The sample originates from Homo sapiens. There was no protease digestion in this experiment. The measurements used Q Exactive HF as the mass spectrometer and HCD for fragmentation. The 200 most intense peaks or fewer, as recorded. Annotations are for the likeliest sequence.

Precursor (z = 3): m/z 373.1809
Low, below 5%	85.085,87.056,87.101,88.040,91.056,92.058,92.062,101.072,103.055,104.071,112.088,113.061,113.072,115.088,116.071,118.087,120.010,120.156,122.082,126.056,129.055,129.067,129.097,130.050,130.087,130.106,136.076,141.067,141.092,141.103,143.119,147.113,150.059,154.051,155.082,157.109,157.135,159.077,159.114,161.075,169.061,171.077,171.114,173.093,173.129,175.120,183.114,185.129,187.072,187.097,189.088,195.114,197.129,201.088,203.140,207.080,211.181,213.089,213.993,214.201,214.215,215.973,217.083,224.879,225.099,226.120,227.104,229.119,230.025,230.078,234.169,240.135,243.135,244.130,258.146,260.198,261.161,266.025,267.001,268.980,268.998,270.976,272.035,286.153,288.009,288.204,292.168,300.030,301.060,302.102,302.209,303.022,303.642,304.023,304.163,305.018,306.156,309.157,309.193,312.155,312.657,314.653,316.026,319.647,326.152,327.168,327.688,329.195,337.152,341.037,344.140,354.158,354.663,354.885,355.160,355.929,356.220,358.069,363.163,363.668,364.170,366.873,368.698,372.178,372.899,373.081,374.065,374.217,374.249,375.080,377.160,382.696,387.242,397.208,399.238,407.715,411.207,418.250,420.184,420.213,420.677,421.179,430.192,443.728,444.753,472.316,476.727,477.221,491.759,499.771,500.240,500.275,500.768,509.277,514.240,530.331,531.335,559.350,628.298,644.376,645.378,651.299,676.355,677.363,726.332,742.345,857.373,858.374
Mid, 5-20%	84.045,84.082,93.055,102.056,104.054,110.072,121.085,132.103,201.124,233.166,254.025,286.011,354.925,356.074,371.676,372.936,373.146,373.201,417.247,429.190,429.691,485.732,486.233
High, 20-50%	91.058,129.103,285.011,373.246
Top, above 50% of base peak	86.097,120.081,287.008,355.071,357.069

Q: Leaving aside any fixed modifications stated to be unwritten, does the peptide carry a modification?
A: No modification to report.

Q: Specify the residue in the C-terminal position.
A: M, methionine.

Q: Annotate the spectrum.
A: 150.059 = y1 +M, 207.080 = y2 +G, 344.140 = y3 +H, 500.240 = y4 +R, 628.298 = y5 +Q, 314.653 = y5(2+), 742.345 = y6 +N, 857.373 = y7 +D, 429.190 = y7(2+), 485.732 = y8(2+) +L, 261.161 = b2 +FL, 363.163 = y6-NH3(2+), 420.184 = y7-H2O(2+), 420.677 = y7-NH3(2+), 476.727 = y8-H2O(2+), 477.221 = y8-NH3(2+), 233.166 = a2, 514.240 = int. DNQR, 84.045 = Q-NH3 immonium, 86.097 = L/I immonium, 87.056 = N immonium, 88.040 = D immonium, 101.072 = Q immonium, 104.054 = M immonium, 110.072 = H immonium, 112.088 = R-NH3 immonium, 120.081 = F immonium, 87.101 = L/I immonium isotope, 121.085 = F immonium isotope, 234.169 = a2 isotope, 421.179 = y7-NH3(2+) isotope, 429.691 = y7(2+) isotope, 430.192 = y7(2+) 2nd isotope, 486.233 = y8(2+) isotope, 858.374 = y7 isotope

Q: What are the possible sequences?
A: FLDNQRHGM 99%

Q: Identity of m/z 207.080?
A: m/z 207.080 is assigned as y2, that is, the last 2 residues (GM), charge 1+.

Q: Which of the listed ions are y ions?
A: y1, y2, y3, y4, y5, y6, y7 and y8.

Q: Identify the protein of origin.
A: Serine/threonine-protein kinase N2 (PKN2, Q16513), residues 454 to 462.

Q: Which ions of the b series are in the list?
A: b2.